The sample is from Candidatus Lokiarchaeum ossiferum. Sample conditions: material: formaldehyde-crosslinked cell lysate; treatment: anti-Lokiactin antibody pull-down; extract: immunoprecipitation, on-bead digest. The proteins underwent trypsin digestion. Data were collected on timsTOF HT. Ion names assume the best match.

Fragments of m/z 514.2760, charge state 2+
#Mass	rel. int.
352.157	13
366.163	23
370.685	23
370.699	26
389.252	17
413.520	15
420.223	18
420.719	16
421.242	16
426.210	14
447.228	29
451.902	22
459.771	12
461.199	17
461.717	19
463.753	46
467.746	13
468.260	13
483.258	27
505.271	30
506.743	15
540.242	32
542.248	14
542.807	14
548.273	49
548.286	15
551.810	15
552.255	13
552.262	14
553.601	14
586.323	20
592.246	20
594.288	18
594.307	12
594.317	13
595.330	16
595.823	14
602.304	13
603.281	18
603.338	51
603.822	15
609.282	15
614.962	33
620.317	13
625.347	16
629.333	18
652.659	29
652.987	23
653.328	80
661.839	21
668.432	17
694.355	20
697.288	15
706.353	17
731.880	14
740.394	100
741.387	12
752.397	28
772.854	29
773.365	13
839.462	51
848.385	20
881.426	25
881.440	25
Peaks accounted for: y5+ (603.338), y6+ +H (740.394), y6++ (370.699), y7+ +V (839.462), y8++ +S (463.753), b5+ (540.242), b6+ +I (653.328), b7+ +V (752.397), b8+ +E (881.440), p-H2O++ (505.271)
Peptide: TSVHDIVEK
Reliability: 99%
Formula: C44H74N12O16
Theoretical neutral mass: 1026.5346 Da
Mass error: +2.8 ppm
Protein's organism: Candidatus Lokiarchaeum
Observed mass: 1026.537 Da
Order taken from the database: none